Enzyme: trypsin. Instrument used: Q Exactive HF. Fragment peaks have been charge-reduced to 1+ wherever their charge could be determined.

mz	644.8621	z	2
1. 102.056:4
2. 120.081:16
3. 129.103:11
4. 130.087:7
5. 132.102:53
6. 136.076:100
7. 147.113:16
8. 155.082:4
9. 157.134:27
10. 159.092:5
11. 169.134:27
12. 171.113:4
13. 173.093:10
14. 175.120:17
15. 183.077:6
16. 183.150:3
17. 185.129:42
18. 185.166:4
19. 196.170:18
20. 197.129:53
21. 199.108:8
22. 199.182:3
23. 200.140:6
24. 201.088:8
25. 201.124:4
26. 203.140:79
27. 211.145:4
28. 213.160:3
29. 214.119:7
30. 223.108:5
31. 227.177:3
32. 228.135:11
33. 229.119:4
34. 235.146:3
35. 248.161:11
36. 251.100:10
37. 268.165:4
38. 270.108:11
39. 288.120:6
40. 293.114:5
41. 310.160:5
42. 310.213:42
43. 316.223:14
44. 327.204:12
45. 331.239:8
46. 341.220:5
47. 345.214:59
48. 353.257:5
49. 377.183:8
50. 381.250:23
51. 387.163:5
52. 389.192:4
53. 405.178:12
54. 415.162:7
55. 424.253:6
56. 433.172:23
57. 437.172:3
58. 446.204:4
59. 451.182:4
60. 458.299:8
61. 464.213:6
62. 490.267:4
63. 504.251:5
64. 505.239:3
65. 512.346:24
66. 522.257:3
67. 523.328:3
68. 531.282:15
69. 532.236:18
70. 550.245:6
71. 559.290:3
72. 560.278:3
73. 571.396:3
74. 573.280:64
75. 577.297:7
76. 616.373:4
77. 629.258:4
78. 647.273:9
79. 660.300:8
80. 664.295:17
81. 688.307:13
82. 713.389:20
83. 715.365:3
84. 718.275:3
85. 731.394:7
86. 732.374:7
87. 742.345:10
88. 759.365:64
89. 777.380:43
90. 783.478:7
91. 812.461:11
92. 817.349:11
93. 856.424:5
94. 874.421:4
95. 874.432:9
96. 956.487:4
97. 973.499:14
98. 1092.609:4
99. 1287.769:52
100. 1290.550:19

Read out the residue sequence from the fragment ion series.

At charge 2+, a precursor m/z of 644.8621 gives a neutral mass of 1287.710 Da.

y ladder from the C-terminus, baseline water + proton = 19.018:
y1 132.102: +113.084 = L/I
y2 203.140: +71.038 = A
y3 316.223: +113.083 = L/I
y5 512.346: +196.123 = a gap, perhaps P + V
Last y ion to whole peptide (MH+): 776.37 = residues left unassigned

Reading the b ions from the N-terminus, with a proton (1.007) as the start:
b2 201.088: +200.081 = a gap, perhaps A + E
b3 288.120: +87.032 = S
b4 451.182: +163.062 = Y
b6 664.295: +213.113 = a gap, perhaps G + R, or N + V
b7 777.380: +113.085 = L/I
b8 874.432: +97.052 = P
b9 973.499: +99.067 = V
Step from the last b ion to MH+ less water: 297.21 = residues left unassigned

Sequence with mass gaps: {200.081}SY{213.113}LPVLAL. Read L as L or I.

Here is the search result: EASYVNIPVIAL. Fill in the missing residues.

200.081 Da is EA, whose residues add up to 200.080.
213.113 Da is VN, whose residues add up to 213.111.
The peptide's calculated mass is 1287.707 Da.

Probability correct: 99%
Explained peaks:
136.08 imm Y
203.14 y2+
759.37 b7-H2O+
132.10 y1+
777.38 b7+
310.21 int IPV
185.13 y2-H2O+
512.35 y5+
433.17 b4-H2O+
381.25 int PVIA
532.24 b5-H2O+
664.30 b6+
316.22 y3+
973.50 b9+
327.20 int VNI
270.11 b3-H2O+
173.09 a2+
647.27 b6-NH3+
874.43 b8+
377.18 int YVN
201.09 b2+
288.12 b3+
424.25 int VNIP
464.21 int SYVN
183.08 b2-H2O+
856.42 b8-H2O+
451.18 b4+
102.06 a1+
490.27 int YVNI